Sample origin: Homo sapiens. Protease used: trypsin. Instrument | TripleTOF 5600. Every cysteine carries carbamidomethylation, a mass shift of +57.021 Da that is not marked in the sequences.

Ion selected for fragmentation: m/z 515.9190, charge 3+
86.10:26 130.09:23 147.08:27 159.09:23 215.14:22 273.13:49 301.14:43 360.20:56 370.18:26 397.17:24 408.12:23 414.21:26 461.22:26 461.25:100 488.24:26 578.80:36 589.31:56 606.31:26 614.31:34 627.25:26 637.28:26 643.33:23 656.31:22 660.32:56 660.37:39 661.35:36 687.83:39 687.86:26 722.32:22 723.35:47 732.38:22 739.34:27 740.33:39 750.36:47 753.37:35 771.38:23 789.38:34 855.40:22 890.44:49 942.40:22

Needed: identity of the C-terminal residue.
Arginine, symbol R.

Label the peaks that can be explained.
360.20 (y3 +GQR), 461.25 (y4 +T), 589.31 (y5 +Q), 789.38 (y7 +EA), 890.44 (y8 +T), 414.21 (b3 +NWI), 656.31 (b5 +NQ), 771.38 (y7-H2O), 614.31 (y11-H2O++), 740.33 (b6-NH3), 273.13 (a2), 86.10 (Imm-L/I), 159.09 (Imm-W)

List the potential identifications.
NWINQTEAQTGQR
Confidence: almost certain
Other contenders: none

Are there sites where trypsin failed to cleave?
Zero.